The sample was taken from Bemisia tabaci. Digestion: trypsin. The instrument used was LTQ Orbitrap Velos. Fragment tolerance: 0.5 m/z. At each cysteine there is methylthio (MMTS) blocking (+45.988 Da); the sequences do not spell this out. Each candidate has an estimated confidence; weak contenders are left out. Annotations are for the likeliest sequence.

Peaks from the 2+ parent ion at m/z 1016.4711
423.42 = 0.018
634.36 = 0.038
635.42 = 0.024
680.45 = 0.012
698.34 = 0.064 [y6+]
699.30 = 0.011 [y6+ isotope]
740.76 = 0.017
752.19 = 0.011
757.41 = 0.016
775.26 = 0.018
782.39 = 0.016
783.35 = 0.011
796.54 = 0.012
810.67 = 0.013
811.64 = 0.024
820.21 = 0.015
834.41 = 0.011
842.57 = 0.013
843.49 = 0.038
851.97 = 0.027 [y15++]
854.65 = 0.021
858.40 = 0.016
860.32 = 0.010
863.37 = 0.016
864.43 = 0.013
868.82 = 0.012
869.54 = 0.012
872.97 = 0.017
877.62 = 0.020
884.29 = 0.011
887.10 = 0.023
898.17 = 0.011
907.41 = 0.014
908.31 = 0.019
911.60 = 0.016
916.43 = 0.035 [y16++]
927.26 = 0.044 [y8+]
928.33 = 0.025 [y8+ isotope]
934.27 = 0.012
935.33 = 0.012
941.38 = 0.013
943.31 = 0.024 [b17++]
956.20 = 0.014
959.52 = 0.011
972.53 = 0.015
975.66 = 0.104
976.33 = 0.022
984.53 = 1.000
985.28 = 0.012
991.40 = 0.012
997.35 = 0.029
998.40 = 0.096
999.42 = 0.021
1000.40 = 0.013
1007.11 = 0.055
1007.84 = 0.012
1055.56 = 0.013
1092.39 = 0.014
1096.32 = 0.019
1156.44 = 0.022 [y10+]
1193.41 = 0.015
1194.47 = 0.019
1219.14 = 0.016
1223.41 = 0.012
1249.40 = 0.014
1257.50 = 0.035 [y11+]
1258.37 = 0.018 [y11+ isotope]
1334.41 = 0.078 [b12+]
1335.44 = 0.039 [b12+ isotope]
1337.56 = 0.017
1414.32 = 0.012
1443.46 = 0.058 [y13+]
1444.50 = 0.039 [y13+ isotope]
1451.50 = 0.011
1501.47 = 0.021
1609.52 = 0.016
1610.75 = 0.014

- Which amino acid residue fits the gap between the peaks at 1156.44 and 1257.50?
  The spacing of 101.06 matches threonine (T), whose residue mass is 101.05.

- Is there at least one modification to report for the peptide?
  Yes. Mods: oxidation on M13.

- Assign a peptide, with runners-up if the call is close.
  SLEQMGETTKNDM(ox)GAYIK
Assignment confidence: near certain, 99%

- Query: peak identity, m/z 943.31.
  What appears at m/z 943.31 is b17++, namely the first 17 residues (SLEQMGETTKNDMGAYI), charge 2+.

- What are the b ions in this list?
  b12 and b17.

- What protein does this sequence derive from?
  SP14.73 (BEMITA_LOCUS4803, A0A7S5LK75), residues 33 to 50.